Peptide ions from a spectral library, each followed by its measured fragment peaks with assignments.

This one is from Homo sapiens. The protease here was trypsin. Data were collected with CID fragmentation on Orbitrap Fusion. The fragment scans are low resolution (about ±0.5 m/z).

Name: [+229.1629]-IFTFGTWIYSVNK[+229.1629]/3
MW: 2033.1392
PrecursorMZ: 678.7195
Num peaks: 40
376.31 16 y1
392.94 6
473.37 10 y2-NH3 or b2-NH3
490.32 78 y2 or b2
491.40 7
532.82 22 b7-H2O(2+)
541.97 15 b7(2+)
586.45 7
589.42 16 y3
598.47 48 b8(2+)
600.05 6
634.89 10
645.96 8
652.04 8
658.21 7
660.45 11
662.08 8
663.04 8
666.28 7
667.01 13
669.62 9
689.26 21
698.27 7
703.17 7
707.90 6
714.55 30 b10-H2O(2+)
716.02 6
722.13 26
723.39 22 b10(2+)
762.93 7
764.05 100 b11-H2O(2+) or y11-H2O(2+)
765.95 22
773.03 12 y11(2+) or b11(2+)
806.86 7
820.49 12
829.99 6 b12(2+)
839.42 12 y5
896.67 9 b6
1082.69 10 b7
1195.79 7 b8
Reliability: 0.99

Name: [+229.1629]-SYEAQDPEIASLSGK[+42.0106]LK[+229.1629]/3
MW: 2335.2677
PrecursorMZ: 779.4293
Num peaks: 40
375.53 8
376.36 63 y1
489.26 70 y2
575.29 10 b8(2+)
631.77 40 b9(2+)
659.55 23 y3
667.40 54 b10(2+)
699.38 9 y4-NH3 or y11-NH3(2+)
701.86 48 b11-H2O(2+)
710.20 11
710.89 14 b11(2+)
716.46 56 y4
717.46 9 y4 isotope
737.62 8
743.42 9
749.79 10
752.48 7
757.42 7
758.40 89 b12-H2O(2+)
761.11 8
762.97 14
763.74 11
766.49 7
767.61 18 b12(2+)
802.05 10 b13-H2O(2+)
803.49 66 y5
804.56 8 y5 isotope
808.52 15 b5
810.99 53 b13(2+)
915.58 13 b15-H2O(2+)
923.34 25 b6
924.52 100 b15(2+)
925.65 13
981.19 80 b16(2+)
1003.61 9 y7
1149.78 13 b8
1262.67 13 b9
1333.76 15 b10
1533.96 8 b12
1694.93 12
Reliability: 0.99

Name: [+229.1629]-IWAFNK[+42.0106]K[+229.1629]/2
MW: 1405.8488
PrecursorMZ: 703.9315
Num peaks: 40
230.29 33
315.35 20 a1
343.34 41 b1
376.27 23 y1
490.37 9
529.29 32 b2
546.34 16 y2
600.54 36 b3
625.44 7
660.39 35 y3
663.88 9
665.04 14
672.10 11
674.04 11
682.26 10
682.91 14
683.86 13
686.23 7
688.12 24
690.32 8
691.55 25
695.16 49 precursor-H2O(2+)
723.32 7
741.02 22
747.35 20 b4
774.82 30
787.50 9
807.56 43 y4
861.33 14
878.60 56 y5
1031.58 14 b6
1046.67 9
1064.65 100 y6
1065.92 8
1177.88 16
1248.79 24
1249.85 26
1250.83 19
1251.80 24
1252.97 17
Reliability: 0.99

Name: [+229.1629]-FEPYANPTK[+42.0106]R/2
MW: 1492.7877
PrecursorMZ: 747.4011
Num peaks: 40
230.22 9
349.19 7 a1
377.23 16 b1
478.24 19 a2
488.67 8
506.22 60 b2
526.18 10 y4-NH3
543.30 15 y4
553.34 12
573.31 8
591.92 16
617.98 26
624.39 9
657.43 9 y5
669.48 13
670.60 8
715.34 8
717.62 9
725.51 26
726.61 11
728.18 10 y6
729.35 36
730.45 9
732.22 8
733.34 8
735.74 9
738.41 21
823.38 9
824.59 13
837.46 13 b5
926.72 10
951.49 33 b6
988.65 100 y8
1117.79 19 y9
1264.74 9
1335.83 8
1336.92 17
1337.94 7
1338.81 11
1339.71 8
Reliability: 0.99